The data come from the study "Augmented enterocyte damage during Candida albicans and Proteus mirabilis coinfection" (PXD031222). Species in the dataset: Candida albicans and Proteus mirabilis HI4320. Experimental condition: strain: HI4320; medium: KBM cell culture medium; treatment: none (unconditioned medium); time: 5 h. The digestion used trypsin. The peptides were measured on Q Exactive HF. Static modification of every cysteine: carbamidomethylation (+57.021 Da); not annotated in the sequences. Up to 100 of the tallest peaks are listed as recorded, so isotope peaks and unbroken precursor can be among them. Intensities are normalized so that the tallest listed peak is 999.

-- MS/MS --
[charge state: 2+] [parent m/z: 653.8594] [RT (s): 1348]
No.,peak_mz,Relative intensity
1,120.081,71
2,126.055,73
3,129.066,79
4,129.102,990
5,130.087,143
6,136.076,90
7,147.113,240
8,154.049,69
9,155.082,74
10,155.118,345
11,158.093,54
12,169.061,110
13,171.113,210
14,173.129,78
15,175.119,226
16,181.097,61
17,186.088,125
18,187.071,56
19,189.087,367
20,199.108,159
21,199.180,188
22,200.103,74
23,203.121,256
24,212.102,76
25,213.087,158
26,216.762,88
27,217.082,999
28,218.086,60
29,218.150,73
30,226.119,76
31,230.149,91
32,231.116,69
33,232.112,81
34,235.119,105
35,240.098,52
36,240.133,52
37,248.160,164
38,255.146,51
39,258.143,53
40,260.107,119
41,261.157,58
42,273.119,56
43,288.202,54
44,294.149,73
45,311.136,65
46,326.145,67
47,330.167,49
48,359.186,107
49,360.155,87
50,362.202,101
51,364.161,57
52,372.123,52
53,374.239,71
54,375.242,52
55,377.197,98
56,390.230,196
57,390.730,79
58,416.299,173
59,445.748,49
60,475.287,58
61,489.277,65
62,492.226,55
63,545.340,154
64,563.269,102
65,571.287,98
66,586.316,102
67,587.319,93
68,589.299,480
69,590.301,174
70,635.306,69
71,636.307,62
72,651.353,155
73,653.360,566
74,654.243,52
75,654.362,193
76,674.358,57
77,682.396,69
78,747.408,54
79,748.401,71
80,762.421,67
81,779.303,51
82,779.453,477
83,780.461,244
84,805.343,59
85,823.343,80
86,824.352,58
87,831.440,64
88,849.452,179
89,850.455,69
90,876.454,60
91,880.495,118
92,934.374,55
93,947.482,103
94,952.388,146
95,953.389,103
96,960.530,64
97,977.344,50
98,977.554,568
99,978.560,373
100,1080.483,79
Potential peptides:
1) SELPTPHEIRK [0.99]
Mods: none | Cleavages seen: 8 of 10 | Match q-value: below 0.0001 | Organism: Proteus mirabilis | Order not shown by the fragments: S1-E2, I9-R10
Peak identities: 129.102: y1-H2O; 130.087: y1-NH3; 147.113: y1; 189.087: a2; 217.082: b2; 218.086: b2 isotope; 330.167: b3; 364.161: int PHE; 390.230: y6 2+; 390.730: y6 2+ isotope; 416.299: y3; 489.277: y8 2+; 545.340: y4; 682.396: y5; 762.421: y6-NH3; 779.453: y6; 780.461: y6 isotope; 880.495: y7; 960.530: y8-NH3; 977.554: y8; 978.560: y8 isotope